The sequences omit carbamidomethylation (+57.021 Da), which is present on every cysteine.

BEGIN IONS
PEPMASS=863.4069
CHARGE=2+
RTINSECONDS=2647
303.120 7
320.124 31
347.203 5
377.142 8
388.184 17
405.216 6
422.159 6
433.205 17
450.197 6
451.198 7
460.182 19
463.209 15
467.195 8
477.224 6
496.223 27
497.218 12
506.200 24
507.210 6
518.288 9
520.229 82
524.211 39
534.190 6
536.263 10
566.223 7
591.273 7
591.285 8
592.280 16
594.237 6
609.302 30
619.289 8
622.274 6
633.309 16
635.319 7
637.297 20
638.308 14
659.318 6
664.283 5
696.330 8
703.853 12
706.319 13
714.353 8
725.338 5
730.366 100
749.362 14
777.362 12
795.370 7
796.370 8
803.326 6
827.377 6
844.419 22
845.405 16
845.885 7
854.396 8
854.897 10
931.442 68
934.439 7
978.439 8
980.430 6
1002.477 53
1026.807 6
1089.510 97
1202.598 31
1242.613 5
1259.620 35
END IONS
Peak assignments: 463.21 is y3+ | 520.23 is y4+ | 633.31 is y5+ | 730.37 is y6+ | 844.42 is y7+ | 931.44 is y8+ | 1002.48 is y9+ | 1089.51 is y10+ | 1202.60 is y11+ | 1259.62 is y12+ | 703.85 is y13++ | 320.12 is b3+ | 467.20 is b4+ | 524.21 is b5+ | 637.30 is b6+ | 795.37 is b8+ | 827.38 is y7-NH3+ | 506.20 is b5-H2O+ | 619.29 is b6-H2O+ | 706.32 is b7-H2O+ | 777.36 is b8-H2O+ | 978.44 is b10-H2O+ | 496.22 is a5+ | 609.30 is a6+ | 854.40 is parent-H2O++ | 854.90 is parent-NH3++ | 405.22 is internal FGLS
Top candidate: DGFFGLSASNPLGCQR (prob. 99%)
Monoisotopic mass: 1724.7941 Da
Mass error: +3.0 ppm
Cleavages seen: 11 of 15
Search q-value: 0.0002
Observed mass: 1724.799 Da
Order not fixed by the main ion series: D1-F3, C14-R16

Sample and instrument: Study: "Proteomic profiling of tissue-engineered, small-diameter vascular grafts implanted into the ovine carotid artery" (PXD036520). The origin of the sample is Ovis aries. Proteomic profiling of biodegradable small-diameter tissue-engineered vascular grafts explanted from the sheep carotid artery after long-term implantation, to find molecular signatures of graft remodelling or failure. Grafts are compared with intact contralateral carotid arteries from the same animals. The sample was digested using trypsin. Tandem mass spectra were obtained on timsTOF Pro.